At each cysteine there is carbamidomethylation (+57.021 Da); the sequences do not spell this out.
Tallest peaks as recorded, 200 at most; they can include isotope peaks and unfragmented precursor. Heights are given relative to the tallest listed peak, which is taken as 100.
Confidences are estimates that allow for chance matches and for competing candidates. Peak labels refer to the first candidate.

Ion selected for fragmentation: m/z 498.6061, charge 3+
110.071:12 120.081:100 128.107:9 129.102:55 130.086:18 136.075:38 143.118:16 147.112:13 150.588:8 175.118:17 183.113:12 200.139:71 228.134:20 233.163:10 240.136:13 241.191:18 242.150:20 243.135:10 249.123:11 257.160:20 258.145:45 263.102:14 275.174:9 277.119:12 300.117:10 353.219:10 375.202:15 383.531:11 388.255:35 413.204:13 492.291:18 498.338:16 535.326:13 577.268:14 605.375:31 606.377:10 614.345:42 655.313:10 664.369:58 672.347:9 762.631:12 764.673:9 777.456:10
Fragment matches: 147.112 y1 +K, 275.174 y2 +Q, 388.255 y3 +L, 535.326 y4 +F, 664.369 y5 +E, 777.456 y6 +I, 228.134 b2 +NL, 375.202 b3 +F, 129.102 y1-H2O, 130.086 y1-NH3, 257.160 y2-H2O, 258.145 y2-NH3, 200.139 a2, 242.150 internal LQ, 243.135 internal IE, 249.123 internal EF-CO, 263.102 internal FD, 277.119 internal EF, 120.081 F immonium
Leading candidate: NLFDNLIEFLQK
Confidence in the match: very high, 99%
PTMs: none; Chemical formula: C70H108N16O20; Theoretical neutral mass: 1492.7926 Da; Backbone bonds with an ion: 8 of 11; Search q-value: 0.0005; Protein's organism: Homo sapiens; Measured neutral mass: 1492.796 Da; Order taken from the database: N1-L2, D4-L6

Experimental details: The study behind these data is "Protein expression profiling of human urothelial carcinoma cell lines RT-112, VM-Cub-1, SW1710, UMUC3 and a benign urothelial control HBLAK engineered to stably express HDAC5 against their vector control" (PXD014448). This sample is of Homo sapiens origin. Experimental condition: strain: UM-UC-3; material: cultured cells; genotype: HDAC5 overexpression (lentiviral); health: urothelial carcinoma; medium: DMEM GlutaMAX with 10% fetal calf serum. For digestion, trypsin was used. MS/MS on Q Exactive, fragmentation by HCD.